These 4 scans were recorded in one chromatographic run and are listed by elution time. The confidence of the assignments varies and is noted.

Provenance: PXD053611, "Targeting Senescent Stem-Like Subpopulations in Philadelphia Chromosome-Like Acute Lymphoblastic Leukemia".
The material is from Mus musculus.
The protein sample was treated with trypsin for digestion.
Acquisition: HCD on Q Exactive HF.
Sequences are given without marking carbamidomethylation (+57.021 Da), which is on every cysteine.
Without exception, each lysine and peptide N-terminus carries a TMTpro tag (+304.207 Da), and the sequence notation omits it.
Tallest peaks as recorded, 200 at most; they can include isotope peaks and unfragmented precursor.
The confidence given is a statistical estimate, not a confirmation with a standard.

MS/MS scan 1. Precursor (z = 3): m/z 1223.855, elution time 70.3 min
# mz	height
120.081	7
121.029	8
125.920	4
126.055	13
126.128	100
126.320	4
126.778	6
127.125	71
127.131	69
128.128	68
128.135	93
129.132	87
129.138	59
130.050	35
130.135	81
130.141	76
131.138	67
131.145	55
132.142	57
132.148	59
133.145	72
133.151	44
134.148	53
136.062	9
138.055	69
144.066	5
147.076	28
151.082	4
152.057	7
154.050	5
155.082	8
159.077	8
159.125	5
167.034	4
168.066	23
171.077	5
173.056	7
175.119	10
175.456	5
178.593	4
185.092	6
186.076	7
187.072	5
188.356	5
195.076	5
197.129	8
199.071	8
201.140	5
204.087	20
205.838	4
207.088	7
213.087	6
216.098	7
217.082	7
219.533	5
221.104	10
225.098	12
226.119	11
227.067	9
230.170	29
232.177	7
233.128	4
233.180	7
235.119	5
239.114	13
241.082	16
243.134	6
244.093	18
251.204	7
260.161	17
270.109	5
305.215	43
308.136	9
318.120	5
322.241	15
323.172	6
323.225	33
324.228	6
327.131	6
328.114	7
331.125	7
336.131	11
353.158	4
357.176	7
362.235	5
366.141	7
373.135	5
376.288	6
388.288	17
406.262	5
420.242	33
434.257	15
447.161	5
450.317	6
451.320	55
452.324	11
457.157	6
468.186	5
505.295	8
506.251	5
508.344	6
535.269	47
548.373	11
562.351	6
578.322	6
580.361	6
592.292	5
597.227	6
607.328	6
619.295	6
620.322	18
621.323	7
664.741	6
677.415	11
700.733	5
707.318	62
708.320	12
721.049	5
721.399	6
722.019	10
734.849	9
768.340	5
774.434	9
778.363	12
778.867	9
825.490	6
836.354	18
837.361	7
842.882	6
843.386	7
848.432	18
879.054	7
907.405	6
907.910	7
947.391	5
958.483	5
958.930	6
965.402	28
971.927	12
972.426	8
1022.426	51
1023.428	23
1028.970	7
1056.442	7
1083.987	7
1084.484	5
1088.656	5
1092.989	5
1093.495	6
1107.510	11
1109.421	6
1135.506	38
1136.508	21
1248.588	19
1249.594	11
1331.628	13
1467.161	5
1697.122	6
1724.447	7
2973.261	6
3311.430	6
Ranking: {"DDGDEEGLLT(ph)HSEEELEHSQDTDAEDGALQ picked at isotope +1": "likely, 80%", "DDGDEEGLLTHS(ph)EEELEHSQDTDAEDGALQ picked at isotope +1": "unlikely, 5%"}
These differ only in where the modification sits.
Marked peaks for the leading candidate: 126.128 [reporter ion]; 127.125 [reporter ion]; 127.131 [reporter ion]; 128.128 [reporter ion]; 128.135 [reporter ion]; 129.132 [reporter ion]; 129.138 [reporter ion]; 130.135 [reporter ion]; 130.141 [reporter ion]; 131.138 [reporter ion]; 131.145 [reporter ion]; 132.142 [reporter ion]; 132.148 [reporter ion]; 133.145 [reporter ion]; 133.151 [reporter ion]; 134.148 [reporter ion]; 147.076 [y_1]; 243.134 [y_2-NH3]; 244.093 [DGA internal]; 260.161 [y_2]; 305.215 [intact tag]; 331.125 [SQD internal]; 353.158 [HSQ internal]; 357.176 [DGAL internal]; 373.135 [AEDG internal]; 420.242 [b_1]; 468.186 [HSQD internal]; 535.269 [b_2]; 592.292 [b_3]; 707.318 [b_4]; 708.320 [b_4 iso1]; 734.849 [b_11-H3PO4++]; 778.363 [b_12-H3PO4++]; 778.867 [b_12-H3PO4++ iso1]; 836.354 [b_5]; 837.361 [b_5 iso1]; 842.882 [b_13-H3PO4++]; 843.386 [b_13-H3PO4++ iso1]; 907.405 [b_14-H3PO4++]; 907.910 [b_14-H3PO4++ iso1]; 947.391 [b_6-H2O]; 965.402 [b_6]; 971.927 [b_15-H3PO4++]; 972.426 [b_15-H3PO4++ iso1]; 1022.426 [b_7]; 1023.428 [b_7 iso1]; 1092.989 [b_17-H3PO4++]; 1093.495 [b_17-H3PO4++ iso1]; 1107.510 [a_8]; 1135.506 [b_8]; 1136.508 [b_8 iso1]; 1248.588 [b_9]; 1249.594 [b_9 iso1]; 1331.628 [b_10-H3PO4]

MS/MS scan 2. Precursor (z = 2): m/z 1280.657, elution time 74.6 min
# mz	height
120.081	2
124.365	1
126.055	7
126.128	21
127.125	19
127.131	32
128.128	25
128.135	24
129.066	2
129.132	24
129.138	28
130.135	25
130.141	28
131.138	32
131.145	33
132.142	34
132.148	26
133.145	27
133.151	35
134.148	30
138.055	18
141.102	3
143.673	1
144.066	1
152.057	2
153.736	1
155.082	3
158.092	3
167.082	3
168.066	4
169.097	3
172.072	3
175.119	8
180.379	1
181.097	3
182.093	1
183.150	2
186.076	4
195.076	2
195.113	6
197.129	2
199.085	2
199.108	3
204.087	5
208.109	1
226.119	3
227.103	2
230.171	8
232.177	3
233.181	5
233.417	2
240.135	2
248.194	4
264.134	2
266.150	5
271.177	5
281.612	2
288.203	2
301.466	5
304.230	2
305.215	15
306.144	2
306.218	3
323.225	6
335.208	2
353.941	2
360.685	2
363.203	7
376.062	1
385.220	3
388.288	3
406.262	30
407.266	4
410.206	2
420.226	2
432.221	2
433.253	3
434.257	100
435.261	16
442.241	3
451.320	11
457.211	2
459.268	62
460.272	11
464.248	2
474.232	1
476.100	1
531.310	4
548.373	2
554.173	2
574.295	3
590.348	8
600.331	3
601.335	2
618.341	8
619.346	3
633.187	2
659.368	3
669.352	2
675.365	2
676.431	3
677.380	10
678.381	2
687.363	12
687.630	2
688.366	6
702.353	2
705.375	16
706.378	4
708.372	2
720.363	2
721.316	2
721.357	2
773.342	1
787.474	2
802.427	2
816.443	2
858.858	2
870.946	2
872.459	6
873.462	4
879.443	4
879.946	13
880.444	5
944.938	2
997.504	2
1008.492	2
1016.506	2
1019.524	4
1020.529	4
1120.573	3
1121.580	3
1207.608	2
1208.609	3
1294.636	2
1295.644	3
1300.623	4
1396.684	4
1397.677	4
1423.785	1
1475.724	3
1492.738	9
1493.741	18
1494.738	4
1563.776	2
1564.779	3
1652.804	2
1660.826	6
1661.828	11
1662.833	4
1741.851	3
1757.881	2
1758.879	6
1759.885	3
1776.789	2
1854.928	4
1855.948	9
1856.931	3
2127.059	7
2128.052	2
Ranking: {"EPSSIIAFALS(ph)CKEYR picked at isotope +1": "possible, 40%", "EPSSIIAFALSCKEY(ph)R picked at isotope +1": "unlikely, 20%"}
These differ only in where the modification sits.
Marked peaks for the leading candidate: 120.081 [imm F]; 126.128 [reporter ion]; 127.125 [reporter ion]; 127.131 [reporter ion]; 128.128 [reporter ion]; 128.135 [reporter ion]; 129.132 [reporter ion]; 129.138 [reporter ion]; 130.135 [reporter ion]; 130.141 [reporter ion]; 131.138 [reporter ion]; 131.145 [reporter ion]; 132.142 [reporter ion]; 132.148 [reporter ion]; 133.145 [reporter ion]; 133.151 [reporter ion]; 134.148 [reporter ion]; 158.092 [y_1-NH3]; 175.119 [y_1]; 305.215 [intact tag]; 306.218 [intact tag iso1]; 406.262 [a_1]; 407.266 [a_1 iso1]; 434.257 [b_1]; 435.261 [b_1 iso1]; 531.310 [b_2]; 590.348 [a_3]; 600.331 [b_3-H2O]; 601.335 [b_3-H2O iso1]; 618.341 [b_3]; 619.346 [b_3 iso1]; 677.380 [a_4]; 678.381 [a_4 iso1]; 687.363 [b_4-H2O]; 688.366 [b_4-H2O iso1]; 705.375 [b_4]; 706.378 [b_4 iso1]

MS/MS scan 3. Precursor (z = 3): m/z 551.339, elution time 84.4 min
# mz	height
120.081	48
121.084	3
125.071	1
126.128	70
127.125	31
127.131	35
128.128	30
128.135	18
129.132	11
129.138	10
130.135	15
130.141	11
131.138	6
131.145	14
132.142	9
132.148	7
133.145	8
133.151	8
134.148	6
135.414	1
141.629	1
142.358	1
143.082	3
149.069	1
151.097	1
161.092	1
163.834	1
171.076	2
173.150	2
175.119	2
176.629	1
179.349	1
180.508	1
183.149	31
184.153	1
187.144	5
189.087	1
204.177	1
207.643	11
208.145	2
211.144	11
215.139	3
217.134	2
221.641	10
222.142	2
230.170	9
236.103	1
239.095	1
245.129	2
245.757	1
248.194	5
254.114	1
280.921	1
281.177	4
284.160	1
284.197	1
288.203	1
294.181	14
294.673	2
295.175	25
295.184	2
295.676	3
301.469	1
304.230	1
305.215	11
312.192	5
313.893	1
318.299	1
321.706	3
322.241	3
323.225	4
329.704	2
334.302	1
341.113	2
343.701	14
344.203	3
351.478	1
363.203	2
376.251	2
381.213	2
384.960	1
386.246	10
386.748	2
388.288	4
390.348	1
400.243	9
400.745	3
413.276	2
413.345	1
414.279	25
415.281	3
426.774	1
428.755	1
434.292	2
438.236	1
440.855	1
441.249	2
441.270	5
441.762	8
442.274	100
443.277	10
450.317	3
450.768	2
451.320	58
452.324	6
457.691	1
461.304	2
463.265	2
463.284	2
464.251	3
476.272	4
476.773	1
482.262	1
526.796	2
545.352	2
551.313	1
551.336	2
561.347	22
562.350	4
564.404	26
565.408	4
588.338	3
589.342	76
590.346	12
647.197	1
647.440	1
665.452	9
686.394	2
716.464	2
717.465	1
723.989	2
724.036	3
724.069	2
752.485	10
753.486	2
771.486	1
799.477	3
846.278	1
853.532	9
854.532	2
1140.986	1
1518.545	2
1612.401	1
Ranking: {"HFPLTSTLK": "confident, 99%"}
Formula: C65[13C]14H128N14[15N]4O19 | Intensity explained: 85% | Bonds covered: 8 of 8 | Order taken from the database: none
Marked peaks: 120.081 [imm F]; 121.084 [imm F iso1]; 126.128 [reporter ion]; 127.125 [reporter ion]; 127.131 [reporter ion]; 128.128 [reporter ion]; 128.135 [reporter ion]; 129.132 [reporter ion]; 129.138 [reporter ion]; 130.135 [reporter ion]; 130.141 [reporter ion]; 131.138 [reporter ion]; 131.145 [reporter ion]; 132.142 [reporter ion]; 132.148 [reporter ion]; 133.145 [reporter ion]; 133.151 [reporter ion]; 134.148 [reporter ion]; 161.092 [TS-CO internal]; 171.076 [TS-H2O internal]; 183.149 [PL-CO internal]; 184.153 [PL-CO internal iso1]; 187.144 [LT-CO internal]; 189.087 [TS internal]; 211.144 [PL internal]; 215.139 [LT internal]; 217.134 [FP-CO internal]; 221.641 [b_1++]; 222.142 [b_1++ iso1]; 245.129 [FP internal]; 294.181 [PLT-H2O internal]; 295.175 [b_2++]; 295.184 [PLT-H2O internal iso1]; 295.676 [b_2++ iso1]; 305.215 [intact tag]; 312.192 [PLT internal]; 343.701 [b_3++]; 344.203 [b_3++ iso1]; 400.243 [b_4++]; 400.745 [b_4++ iso1]; 414.279 [a_1]; 415.281 [a_1 iso1]; 434.292 [y_1-NH3]; 441.762 [b_5-H2O++]; 442.274 [b_1]; 443.277 [b_1 iso1]; 450.768 [b_5++]; 451.320 [y_1]; 452.324 [y_1 iso1]; 551.336 [precursor+++]; 561.347 [a_2]; 562.350 [a_2 iso1]; 564.404 [y_2]; 565.408 [y_2 iso1]; 589.342 [b_2]; 590.346 [b_2 iso1]; 647.440 [y_3-H2O]; 665.452 [y_3]; 686.394 [b_3]; 752.485 [y_4]; 753.486 [y_4 iso1]; 771.486 [a_4]; 799.477 [b_4]; 853.532 [y_5]; 854.532 [y_5 iso1]

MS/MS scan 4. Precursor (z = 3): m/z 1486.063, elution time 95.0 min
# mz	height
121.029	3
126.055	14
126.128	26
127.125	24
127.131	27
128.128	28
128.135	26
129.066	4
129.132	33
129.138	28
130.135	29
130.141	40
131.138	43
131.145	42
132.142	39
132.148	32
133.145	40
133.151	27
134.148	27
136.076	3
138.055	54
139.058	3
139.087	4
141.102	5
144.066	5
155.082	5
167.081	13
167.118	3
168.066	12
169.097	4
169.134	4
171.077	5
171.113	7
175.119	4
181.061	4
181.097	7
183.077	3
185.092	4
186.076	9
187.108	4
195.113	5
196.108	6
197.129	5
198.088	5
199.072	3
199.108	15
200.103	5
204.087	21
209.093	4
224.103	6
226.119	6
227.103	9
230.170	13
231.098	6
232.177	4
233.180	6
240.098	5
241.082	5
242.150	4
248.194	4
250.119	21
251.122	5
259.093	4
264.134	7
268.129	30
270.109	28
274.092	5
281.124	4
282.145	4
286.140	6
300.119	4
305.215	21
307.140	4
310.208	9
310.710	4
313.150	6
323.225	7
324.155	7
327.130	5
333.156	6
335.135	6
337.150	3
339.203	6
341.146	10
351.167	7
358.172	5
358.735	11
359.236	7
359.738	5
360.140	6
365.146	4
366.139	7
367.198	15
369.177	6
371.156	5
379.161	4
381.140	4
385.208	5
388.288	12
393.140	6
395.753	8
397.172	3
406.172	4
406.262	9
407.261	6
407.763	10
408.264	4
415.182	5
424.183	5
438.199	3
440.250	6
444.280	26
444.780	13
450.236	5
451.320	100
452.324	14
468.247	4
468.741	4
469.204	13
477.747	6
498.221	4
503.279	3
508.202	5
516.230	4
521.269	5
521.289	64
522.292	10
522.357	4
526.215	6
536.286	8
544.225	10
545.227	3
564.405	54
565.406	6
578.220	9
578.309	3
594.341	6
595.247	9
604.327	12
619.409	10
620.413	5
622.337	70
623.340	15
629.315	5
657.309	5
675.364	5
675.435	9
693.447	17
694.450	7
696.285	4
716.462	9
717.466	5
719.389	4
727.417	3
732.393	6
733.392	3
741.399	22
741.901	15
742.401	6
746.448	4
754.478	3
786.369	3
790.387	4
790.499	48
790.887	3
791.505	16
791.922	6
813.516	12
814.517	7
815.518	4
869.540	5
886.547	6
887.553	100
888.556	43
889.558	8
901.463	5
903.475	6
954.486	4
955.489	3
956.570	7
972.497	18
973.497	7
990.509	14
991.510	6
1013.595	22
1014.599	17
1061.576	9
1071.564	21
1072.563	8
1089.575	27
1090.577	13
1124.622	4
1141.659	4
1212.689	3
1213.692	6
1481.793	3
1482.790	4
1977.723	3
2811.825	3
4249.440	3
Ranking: {"TDTVPNPQPNS(ph)GTAPSTEEVQPEAPGEPPEEPPELK picked at isotope +2": "unlikely, 20%", "TDTVPNPQPNSGTAPS(ph)TEEVQPEAPGEPPEEPPELK picked at isotope +2": "unlikely, 15%", "TDTVPNPQPNSGT(ph)APSTEEVQPEAPGEPPEEPPELK picked at isotope +2": "unlikely, 10%", "TDTVPNPQPNSGTAPST(ph)EEVQPEAPGEPPEEPPELK picked at isotope +2": "unlikely, 10%"}
These differ only in where the modification sits.
Marked peaks for the leading candidate: 126.128 [reporter ion]; 127.125 [reporter ion]; 127.131 [reporter ion]; 128.128 [reporter ion]; 128.135 [reporter ion]; 129.132 [reporter ion]; 129.138 [reporter ion]; 130.135 [reporter ion]; 130.141 [reporter ion]; 131.138 [reporter ion]; 131.145 [reporter ion]; 132.142 [reporter ion]; 132.148 [reporter ion]; 133.145 [reporter ion]; 133.151 [reporter ion]; 134.148 [reporter ion]; 226.119 [APG internal]; 268.129 [PST-H2O internal]; 286.140 [PST internal]; 305.215 [intact tag]; 324.155 [EPP internal]; 360.140 [TEE internal]; 395.753 [y_4++]; 406.262 [b_1]; 415.182 [PSTE internal]; 444.280 [y_5++]; 444.780 [y_5++ iso1]; 451.320 [y_1]; 452.324 [y_1 iso1]; 503.279 [b_2-H2O]; 521.289 [b_2]; 522.292 [b_2 iso1]; 544.225 [PSTEE internal]; 545.227 [PSTEE internal iso1]; 564.405 [y_2]; 565.406 [y_2 iso1]; 594.341 [a_3]; 604.327 [b_3-H2O]; 622.337 [b_3]; 623.340 [b_3 iso1]; 675.435 [y_3-H2O]; 693.447 [y_3]; 694.450 [y_3 iso1]; 790.499 [y_4]; 791.505 [y_4 iso1]; 869.540 [y_5-H2O]; 887.553 [y_5]; 888.556 [y_5 iso1]; 889.558 [y_5 iso2]